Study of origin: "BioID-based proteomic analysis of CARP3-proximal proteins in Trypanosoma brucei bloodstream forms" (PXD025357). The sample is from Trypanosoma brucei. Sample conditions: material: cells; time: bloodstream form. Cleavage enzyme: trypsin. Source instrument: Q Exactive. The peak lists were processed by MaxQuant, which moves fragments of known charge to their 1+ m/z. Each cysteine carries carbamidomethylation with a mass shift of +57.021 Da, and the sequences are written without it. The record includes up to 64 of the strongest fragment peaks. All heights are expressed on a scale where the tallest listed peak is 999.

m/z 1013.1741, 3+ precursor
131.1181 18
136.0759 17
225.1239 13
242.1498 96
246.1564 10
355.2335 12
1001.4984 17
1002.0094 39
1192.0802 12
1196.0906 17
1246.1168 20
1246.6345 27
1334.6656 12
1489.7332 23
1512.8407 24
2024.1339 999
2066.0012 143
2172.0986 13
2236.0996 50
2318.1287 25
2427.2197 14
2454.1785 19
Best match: LQLQTAM[+15.9949]GLPLGFRQEDISM[+15.9949]SGASVEAR (fairly confident)
Chemical formula: C128H213N37O44S2
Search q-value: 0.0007
Order not shown by the fragments: L1-Q2, Q4-T5, G8-L9, P10-E26, A27-R28
Interpreted peaks:
b_2-NH3+: 225.1239
b_2+: 242.1498
y_2+: 246.1564
b_3+: 355.2335
y_22++: 1192.0802
y_19+: 2066.0012
y_21-CH4SO+: 2172.0986
y_21+: 2236.0996
y_23+: 2454.1785